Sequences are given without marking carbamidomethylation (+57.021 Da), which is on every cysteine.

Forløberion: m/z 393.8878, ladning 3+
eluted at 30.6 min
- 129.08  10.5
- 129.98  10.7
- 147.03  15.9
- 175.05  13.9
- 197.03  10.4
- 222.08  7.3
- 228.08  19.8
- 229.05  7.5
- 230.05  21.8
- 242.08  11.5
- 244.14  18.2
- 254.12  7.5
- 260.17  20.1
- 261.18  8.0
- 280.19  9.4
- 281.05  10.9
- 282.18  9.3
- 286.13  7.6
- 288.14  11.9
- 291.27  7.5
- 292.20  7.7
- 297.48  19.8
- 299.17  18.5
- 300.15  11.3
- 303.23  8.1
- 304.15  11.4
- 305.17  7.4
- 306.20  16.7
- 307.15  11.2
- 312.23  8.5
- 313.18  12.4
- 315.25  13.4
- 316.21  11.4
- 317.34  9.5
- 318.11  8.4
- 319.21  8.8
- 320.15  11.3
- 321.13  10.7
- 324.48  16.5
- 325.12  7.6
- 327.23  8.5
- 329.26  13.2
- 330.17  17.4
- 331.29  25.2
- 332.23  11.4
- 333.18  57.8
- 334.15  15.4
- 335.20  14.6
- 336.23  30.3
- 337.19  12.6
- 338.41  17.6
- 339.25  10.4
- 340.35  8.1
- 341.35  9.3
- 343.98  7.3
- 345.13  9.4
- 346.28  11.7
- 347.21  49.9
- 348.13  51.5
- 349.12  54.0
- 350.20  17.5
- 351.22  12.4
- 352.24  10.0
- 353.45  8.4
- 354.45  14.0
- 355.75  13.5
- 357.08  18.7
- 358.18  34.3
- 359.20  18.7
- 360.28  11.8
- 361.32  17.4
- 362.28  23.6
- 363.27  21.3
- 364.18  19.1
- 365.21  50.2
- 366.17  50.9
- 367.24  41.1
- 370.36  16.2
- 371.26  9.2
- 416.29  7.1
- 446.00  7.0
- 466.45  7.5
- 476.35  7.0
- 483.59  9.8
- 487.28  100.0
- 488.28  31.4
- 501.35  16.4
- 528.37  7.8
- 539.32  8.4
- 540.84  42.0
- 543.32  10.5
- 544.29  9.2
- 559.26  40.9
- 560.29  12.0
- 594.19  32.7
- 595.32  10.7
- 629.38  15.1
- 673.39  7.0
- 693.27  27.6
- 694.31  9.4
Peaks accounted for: y_1 147.03; y_2 260.17; y_3 331.29; y_5 487.28; y_5²⁺ 244.14; y_10²⁺ 540.84; b_5 594.19; b_6 693.27; b_6²⁺ 347.21; y_1-H2O 129.08; y_3-H2O 313.18; b_2-NH3 197.03; b_3-H2O 333.18; b_8-H2O²⁺ 416.29; y_5+i 488.28; b_5+i 595.32; b_6+i 694.31
Top candidate: VNHQDVVGAIK (prob. 99%)
PTMs: none | Chemical formula: C51H86N16O16 | Error: +0.7 ppm | Matched intensity: 28% | Backbone bonds with an ion: 6 of 10 | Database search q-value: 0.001 | Taxon: Trypanosoma cruzi

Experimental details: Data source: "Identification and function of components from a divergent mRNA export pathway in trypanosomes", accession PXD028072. The material is from Trypanosoma cruzi Dm28c. Sample conditions: strain: Dm28c; genotype: wild type. Peptides were produced with trypsin as the protease. Instrument of acquisition: LTQ Orbitrap XL ETD. Expect fragment mass errors of up to 0.5 m/z.